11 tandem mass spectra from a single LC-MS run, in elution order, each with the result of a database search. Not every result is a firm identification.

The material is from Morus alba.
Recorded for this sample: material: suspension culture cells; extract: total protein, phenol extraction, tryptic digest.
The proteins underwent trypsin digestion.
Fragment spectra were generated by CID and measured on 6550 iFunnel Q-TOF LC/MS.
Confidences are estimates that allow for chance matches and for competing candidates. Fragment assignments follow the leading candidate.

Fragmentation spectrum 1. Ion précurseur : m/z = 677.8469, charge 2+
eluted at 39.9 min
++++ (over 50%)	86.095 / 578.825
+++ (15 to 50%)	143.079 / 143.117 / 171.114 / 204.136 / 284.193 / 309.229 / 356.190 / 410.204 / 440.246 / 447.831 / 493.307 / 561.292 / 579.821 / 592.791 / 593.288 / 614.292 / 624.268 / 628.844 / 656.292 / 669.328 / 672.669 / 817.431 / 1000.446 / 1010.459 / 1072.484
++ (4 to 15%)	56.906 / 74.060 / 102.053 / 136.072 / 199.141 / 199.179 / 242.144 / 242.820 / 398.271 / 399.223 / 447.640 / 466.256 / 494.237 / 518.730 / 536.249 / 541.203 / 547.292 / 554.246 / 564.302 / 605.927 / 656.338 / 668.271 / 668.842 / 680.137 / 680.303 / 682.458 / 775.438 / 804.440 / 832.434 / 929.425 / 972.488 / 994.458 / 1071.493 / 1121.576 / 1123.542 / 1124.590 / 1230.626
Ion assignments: 74.060 -> Imm-T, 86.095 -> Imm-L/I, 143.117 -> a2, 171.114 -> b2, 204.136 -> y2, 284.193 -> b3, 536.249 -> y11^2, 592.791 -> y12^2, 593.288 -> y12^2 iso1, 668.842 -> parent-H2O^2, 669.328 -> parent-NH3^2, 929.425 -> y9, 1000.446 -> y10, 1071.493 -> y11
Leading candidate: GILAADESTGTIGK and a sodium ion in place of a proton (+21.982 Da), position not fixed by the fragments (low)

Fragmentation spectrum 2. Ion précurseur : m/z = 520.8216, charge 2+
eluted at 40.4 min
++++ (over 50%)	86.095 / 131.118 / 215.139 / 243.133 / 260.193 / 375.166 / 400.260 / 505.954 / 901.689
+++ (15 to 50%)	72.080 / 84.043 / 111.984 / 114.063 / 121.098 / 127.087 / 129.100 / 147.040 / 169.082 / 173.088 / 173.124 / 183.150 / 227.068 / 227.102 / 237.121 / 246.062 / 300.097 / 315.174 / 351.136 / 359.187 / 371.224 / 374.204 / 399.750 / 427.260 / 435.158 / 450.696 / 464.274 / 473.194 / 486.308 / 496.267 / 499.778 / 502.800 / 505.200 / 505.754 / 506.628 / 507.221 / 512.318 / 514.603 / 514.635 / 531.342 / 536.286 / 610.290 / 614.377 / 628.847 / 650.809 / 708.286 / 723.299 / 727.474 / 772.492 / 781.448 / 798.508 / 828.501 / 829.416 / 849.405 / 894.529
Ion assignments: 84.043 -> Imm-E-H2O, 86.095 -> Imm-L/I, 129.100 -> y1-H2O, 215.139 -> a2, 243.133 -> b2, 260.193 -> y2, 371.224 -> y3-H2O, 399.750 -> y7^2, 427.260 -> b4, 464.274 -> y8^2, 512.318 -> parent-NH3^2, 614.377 -> y5, 727.474 -> y6, 781.448 -> b7, 798.508 -> y7, 894.529 -> b8
Leading candidate: LEALKPELK (very high)
Order not shown by the fragments: K5-E7

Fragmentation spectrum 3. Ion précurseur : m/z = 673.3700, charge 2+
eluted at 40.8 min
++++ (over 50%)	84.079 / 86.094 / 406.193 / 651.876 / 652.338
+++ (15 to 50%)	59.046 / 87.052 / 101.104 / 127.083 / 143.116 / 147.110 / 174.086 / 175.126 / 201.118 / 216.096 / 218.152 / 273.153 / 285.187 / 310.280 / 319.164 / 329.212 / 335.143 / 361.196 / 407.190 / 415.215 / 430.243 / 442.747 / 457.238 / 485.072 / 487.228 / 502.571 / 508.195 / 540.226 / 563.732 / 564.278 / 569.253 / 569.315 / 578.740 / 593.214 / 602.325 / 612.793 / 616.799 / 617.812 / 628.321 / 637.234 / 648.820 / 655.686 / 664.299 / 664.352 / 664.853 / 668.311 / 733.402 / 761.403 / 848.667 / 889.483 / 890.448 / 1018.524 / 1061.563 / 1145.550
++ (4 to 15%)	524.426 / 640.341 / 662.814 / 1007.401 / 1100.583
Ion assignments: 84.079 -> Imm-K-NH3, 86.094 -> Imm-L/I, 147.110 -> y1, 319.164 -> y3, 406.193 -> y4, 457.238 -> b4, 602.325 -> y6-H2O, 664.352 -> parent-H2O^2, 664.853 -> parent-NH3^2, 733.402 -> y7, 889.483 -> y9, 1018.524 -> y10
Leading candidate: VGK(+43.01)EGVITISDGK (low); alternatively (+43.01)-VGKEGVITISDGK (very low)

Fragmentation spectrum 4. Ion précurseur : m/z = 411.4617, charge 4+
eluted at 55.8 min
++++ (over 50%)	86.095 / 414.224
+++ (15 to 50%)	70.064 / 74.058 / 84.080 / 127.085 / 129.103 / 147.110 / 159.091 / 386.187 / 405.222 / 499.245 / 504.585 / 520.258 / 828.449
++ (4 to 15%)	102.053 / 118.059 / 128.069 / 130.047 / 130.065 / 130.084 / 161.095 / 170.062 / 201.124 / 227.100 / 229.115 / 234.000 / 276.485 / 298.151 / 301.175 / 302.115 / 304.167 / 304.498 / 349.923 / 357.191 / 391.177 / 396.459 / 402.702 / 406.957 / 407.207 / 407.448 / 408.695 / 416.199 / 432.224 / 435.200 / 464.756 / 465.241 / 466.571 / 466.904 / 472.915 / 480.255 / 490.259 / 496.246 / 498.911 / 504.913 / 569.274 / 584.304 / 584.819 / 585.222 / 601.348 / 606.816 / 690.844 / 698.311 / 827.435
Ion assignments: -
Leading candidate: no confident match

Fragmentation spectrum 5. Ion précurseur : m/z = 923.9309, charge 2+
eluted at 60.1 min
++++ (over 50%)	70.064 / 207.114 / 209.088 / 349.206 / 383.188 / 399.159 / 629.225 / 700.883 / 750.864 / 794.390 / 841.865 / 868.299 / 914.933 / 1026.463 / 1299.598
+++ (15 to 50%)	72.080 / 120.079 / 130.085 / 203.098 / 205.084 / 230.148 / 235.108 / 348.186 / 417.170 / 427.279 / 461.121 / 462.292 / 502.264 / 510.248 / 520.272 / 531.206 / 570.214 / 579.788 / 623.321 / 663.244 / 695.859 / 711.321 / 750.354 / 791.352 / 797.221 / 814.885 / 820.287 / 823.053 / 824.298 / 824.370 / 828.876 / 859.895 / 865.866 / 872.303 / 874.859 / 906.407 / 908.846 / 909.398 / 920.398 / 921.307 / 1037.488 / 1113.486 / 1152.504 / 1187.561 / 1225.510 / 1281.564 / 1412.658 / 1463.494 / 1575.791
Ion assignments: 120.079 -> Imm-F, 130.085 -> y1-NH3, 230.148 -> y2-H2O, 349.206 -> y3, 417.170 -> b4-H2O, 462.292 -> y4, 510.248 -> y10-H2O^2, 750.354 -> y14^2, 791.352 -> b15-H2O^2, 814.885 -> y15-H2O^2, 841.865 -> b16-H2O^2, 909.398 -> y9, 914.933 -> parent-H2O^2, 1037.488 -> y10, 1152.504 -> y11, 1281.564 -> y12-H2O, 1299.598 -> y12, 1412.658 -> y13
Leading candidate: EAFSLFDKDGDGCITTK (very high)
Order not shown by the fragments: E1-F3, D9-C13, T15-K17

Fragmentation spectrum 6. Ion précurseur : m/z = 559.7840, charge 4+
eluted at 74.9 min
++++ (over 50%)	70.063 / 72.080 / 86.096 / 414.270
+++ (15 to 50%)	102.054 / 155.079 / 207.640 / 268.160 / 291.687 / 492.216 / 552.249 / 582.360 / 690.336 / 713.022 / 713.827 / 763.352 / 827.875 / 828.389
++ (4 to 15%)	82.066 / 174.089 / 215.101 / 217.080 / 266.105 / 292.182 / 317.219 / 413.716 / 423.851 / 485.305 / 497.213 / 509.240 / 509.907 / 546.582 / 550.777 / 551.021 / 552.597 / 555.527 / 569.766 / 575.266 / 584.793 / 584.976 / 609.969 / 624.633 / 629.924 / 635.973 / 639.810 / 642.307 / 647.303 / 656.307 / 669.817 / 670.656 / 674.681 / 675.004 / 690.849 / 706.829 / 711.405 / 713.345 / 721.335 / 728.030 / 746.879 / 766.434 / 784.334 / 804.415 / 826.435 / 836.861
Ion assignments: -
Leading candidate: unassigned

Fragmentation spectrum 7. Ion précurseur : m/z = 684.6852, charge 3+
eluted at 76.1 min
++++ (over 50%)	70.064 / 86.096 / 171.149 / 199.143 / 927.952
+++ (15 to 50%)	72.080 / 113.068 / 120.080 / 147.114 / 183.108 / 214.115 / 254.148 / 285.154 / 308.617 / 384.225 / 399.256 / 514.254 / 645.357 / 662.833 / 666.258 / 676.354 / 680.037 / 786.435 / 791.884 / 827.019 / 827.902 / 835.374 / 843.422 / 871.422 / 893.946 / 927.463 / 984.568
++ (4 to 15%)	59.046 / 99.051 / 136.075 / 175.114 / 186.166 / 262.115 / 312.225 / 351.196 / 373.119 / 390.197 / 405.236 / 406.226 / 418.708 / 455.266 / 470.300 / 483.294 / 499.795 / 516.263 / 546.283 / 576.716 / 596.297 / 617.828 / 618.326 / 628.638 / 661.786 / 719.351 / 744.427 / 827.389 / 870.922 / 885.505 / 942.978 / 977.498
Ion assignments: 70.064 -> Imm-P, 72.080 -> Imm-V, 86.096 -> Imm-L/I, 120.080 -> Imm-F, 147.114 -> y1, 171.149 -> a2, 199.143 -> b2, 312.225 -> b3, 390.197 -> y3, 399.256 -> b4, 470.300 -> b5, 546.283 -> y5, 645.357 -> y6, 744.427 -> y7, 791.884 -> y15^2, 827.389 -> y16^2, 870.922 -> y17^2, 871.422 -> y17^2 iso1, 927.463 -> y18^2
Leading candidate: VVISAPSADAPMFVVGVNEK + a sodium ion in place of a proton (+21.982 Da) (site open) (low)

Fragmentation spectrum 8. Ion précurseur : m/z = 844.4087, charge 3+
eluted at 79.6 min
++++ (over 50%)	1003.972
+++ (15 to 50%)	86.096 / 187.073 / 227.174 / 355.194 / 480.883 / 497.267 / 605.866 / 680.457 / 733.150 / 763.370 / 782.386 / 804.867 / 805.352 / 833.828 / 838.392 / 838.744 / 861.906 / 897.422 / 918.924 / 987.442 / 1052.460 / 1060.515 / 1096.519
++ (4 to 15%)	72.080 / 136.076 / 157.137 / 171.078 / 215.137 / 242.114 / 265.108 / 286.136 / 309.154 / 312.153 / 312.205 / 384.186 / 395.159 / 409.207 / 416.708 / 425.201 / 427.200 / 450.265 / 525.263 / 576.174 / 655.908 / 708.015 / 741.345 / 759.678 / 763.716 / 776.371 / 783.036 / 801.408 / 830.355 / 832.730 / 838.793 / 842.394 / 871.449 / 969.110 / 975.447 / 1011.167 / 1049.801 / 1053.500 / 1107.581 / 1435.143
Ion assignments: 72.080 -> Imm-V, 86.096 -> Imm-L/I, 136.076 -> Imm-Y, 187.073 -> b2, 427.200 -> y3, 525.263 -> b6, 741.345 -> y5, 763.370 -> y21^3, 782.386 -> y22^3, 804.867 -> y14^2, 838.392 -> parent-H2O^3, 838.744 -> parent-NH3^3, 897.422 -> y7, 918.924 -> y16^2, 975.447 -> y17^2, 1003.972 -> y18^2, 1060.515 -> y19^2
Leading candidate: GEGPAIGIDLGTTYSCVGVWQHDR (high)
Order not shown by the fragments: G1-E2, P4-A5, D9-L10, G11-V17, G18-V19, W20-Q21, H22-R24

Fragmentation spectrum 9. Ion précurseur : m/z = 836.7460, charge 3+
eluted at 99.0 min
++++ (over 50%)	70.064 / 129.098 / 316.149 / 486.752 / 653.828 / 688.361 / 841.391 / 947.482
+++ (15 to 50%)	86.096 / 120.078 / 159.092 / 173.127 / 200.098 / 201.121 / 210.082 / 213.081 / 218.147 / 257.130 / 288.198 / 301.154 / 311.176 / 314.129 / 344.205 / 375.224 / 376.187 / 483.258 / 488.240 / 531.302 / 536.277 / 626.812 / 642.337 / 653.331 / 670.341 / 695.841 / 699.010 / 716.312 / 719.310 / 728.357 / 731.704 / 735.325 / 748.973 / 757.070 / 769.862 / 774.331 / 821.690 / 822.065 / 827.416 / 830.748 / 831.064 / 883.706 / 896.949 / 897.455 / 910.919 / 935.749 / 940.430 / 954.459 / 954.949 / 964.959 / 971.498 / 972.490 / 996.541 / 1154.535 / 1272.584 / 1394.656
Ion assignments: 70.064 -> Imm-P, 86.096 -> Imm-L/I, 120.078 -> Imm-F, 159.092 -> Imm-W, 173.127 -> a2, 201.121 -> b2, 316.149 -> b3, 486.752 -> y8^2, 536.277 -> y9^2, 653.331 -> y11^2, 653.828 -> y11^2 iso1, 670.341 -> y6-H2O, 688.361 -> y6, 716.312 -> b6, 830.748 -> parent-H2O^3, 831.064 -> parent-NH3^3, 896.949 -> y15^2, 897.455 -> y15^2 iso1, 910.919 -> b15^2, 954.459 -> y16^2, 972.490 -> y8, 1154.535 -> y19^2
Leading candidate: SLDVWDPFKDFSVHFPSELSR (high)
Order not shown by the fragments: S1-L2, V4-W5, P7-D10, F11-S12, H14-F15, P16-R21

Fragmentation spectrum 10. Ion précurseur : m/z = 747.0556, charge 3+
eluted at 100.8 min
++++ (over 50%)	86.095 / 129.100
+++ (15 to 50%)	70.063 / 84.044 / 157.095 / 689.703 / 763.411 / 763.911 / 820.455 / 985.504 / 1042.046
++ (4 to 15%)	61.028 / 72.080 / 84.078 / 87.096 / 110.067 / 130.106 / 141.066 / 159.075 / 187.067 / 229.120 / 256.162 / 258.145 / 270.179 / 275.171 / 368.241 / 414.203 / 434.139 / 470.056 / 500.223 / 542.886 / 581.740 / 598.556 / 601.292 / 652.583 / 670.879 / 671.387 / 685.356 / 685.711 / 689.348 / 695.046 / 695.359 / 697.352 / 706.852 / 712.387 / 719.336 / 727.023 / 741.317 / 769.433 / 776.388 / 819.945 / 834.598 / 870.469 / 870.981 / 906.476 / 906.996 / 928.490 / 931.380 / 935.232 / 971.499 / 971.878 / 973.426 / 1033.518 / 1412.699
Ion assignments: 70.063 -> Imm-P, 72.080 -> Imm-V, 84.044 -> Imm-E-H2O, 86.095 -> Imm-L/I, 129.100 -> a2, 141.066 -> int. GT-H2O, 157.095 -> b2, 159.075 -> int. GT, 229.120 -> int. ID, 258.145 -> y2-NH3, 270.179 -> b3, 275.171 -> y2, 601.292 -> b6, 671.387 -> y5, 763.411 -> y13^2, 763.911 -> y13^2 iso1, 819.945 -> y14^2, 870.469 -> y15^2, 985.504 -> y17^2, 1033.518 -> y18-NH3^2, 1042.046 -> y18^2
Leading candidate: GVIDDTIGEGTHFLIPWLQK (moderate)

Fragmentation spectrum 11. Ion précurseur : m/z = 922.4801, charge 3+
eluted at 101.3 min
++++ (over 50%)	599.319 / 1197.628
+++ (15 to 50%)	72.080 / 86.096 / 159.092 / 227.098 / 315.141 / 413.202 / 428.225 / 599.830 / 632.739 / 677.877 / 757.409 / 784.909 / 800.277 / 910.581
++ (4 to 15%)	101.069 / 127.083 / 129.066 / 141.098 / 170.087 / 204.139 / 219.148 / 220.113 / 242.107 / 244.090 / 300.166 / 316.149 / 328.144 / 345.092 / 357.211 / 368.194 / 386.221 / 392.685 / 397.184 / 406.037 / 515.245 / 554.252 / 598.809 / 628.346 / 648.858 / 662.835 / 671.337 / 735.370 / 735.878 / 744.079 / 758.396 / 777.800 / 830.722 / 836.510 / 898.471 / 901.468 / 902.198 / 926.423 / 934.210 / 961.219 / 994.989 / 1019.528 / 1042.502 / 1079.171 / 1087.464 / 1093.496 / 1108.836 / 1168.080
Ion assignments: 72.080 -> Imm-V, 86.096 -> Imm-L/I, 101.069 -> a2, 129.066 -> b2, 159.092 -> Imm-W, 316.149 -> int. SVE, 368.194 -> b5-H2O, 515.245 -> b6, 554.252 -> b7-H2O, 599.319 -> y11^2, 648.858 -> y12^2, 662.835 -> b13-NH3^2, 671.337 -> b8, 735.370 -> b14^2, 735.878 -> b14^2 iso1, 757.409 -> y7, 784.909 -> b15^2, 1042.502 -> b11, 1197.628 -> y11
Leading candidate: GAASVEGVEAK(+43.01)LWQVPETLPDEVLGK (low)